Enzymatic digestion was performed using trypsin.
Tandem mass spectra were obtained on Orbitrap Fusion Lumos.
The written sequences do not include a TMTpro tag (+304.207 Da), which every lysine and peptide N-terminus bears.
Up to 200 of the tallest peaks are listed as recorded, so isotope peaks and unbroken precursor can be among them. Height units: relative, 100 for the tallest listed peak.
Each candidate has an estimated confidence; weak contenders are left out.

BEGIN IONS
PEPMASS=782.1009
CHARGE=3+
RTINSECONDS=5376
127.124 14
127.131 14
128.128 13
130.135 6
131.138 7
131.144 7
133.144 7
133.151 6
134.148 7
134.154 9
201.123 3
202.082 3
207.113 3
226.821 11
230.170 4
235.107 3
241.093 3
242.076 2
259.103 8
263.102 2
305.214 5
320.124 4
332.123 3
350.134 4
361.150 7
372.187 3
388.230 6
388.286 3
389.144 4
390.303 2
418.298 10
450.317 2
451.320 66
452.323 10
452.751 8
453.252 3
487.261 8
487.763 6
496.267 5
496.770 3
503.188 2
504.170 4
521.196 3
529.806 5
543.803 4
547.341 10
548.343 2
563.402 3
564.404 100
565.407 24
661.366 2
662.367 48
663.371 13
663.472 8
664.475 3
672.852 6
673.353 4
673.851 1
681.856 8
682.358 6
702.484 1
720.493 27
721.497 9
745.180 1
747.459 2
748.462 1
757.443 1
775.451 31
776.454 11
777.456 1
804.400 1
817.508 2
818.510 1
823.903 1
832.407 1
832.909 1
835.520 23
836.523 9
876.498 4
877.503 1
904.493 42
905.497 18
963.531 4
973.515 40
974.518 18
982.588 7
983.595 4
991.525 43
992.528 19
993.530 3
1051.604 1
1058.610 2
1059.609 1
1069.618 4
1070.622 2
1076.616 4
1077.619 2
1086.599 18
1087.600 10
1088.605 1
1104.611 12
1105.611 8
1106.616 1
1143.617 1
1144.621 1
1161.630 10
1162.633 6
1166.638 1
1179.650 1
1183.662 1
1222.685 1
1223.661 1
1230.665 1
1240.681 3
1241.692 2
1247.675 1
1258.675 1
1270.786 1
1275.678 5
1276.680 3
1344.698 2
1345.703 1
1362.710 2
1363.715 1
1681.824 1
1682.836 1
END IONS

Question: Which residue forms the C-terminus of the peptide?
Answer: The residue is lysine (K).

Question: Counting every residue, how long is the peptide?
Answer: Length: 16 residues.

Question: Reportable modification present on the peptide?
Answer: No, there is none to report.

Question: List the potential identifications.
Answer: LEDLESIGNSFDGVLK
Probability: 0.99

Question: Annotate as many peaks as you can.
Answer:
reporter ion 127.124
reporter ion 127.131
reporter ion 128.128
reporter ion 130.135
reporter ion 131.138
reporter ion 131.144
reporter ion 133.144
reporter ion 133.151
reporter ion 134.148
reporter ion 134.154
int. SI 201.123
int. NS 202.082
int. SF-CO 207.113
int. SF 235.107
int. GNS-H2O 241.093
int. GNS 259.103
int. FD 263.102
cleaved tag 305.214
int. FDG 320.124
int. SFD-H2O 332.123
int. SFD 350.134
int. SIGN 372.187
a1 390.303
b1 418.298
y1 451.320
y1 iso1 452.323
b2 547.341
b2 iso1 548.343
y2 564.404
y2 iso1 565.407
b3 662.367
b3 iso1 663.371
y3 663.472
y3 iso1 664.475
y4-H2O 702.484
y4 720.493
y4 iso1 721.497
a4 747.459
a4 iso1 748.462
b4-H2O 757.443
b4 775.451
b4 iso1 776.454
b4 iso2 777.456
y5-H2O 817.508
y5-H2O iso1 818.510
y5 835.520
y5 iso1 836.523
a5 876.498
a5 iso1 877.503
b5 904.493
b5 iso1 905.497
a6 963.531
b6-H2O 973.515
b6-H2O iso1 974.518
y6 982.588
y6 iso1 983.595
b6 991.525
b6 iso1 992.528
b6 iso2 993.530
y7-H2O 1051.604
y7 1069.618
y7 iso1 1070.622
a7 1076.616
a7 iso1 1077.619
b7-H2O 1086.599
b7-H2O iso1 1087.600
b7-H2O iso2 1088.605
b7 1104.611
b7 iso1 1105.611
b7 iso2 1106.616
b8-H2O 1143.617
b8-H2O iso1 1144.621
b8 1161.630
b8 iso1 1162.633
y8-NH3 1166.638
y8 1183.662
y9-NH3 1223.661
y9 1240.681
y9 iso1 1241.692
a9 1247.675
b9 1275.678
b9 iso1 1276.680
b10-H2O 1344.698
b10-H2O iso1 1345.703
b10 1362.710
b10 iso1 1363.715
b13 1681.824
b13 iso1 1682.836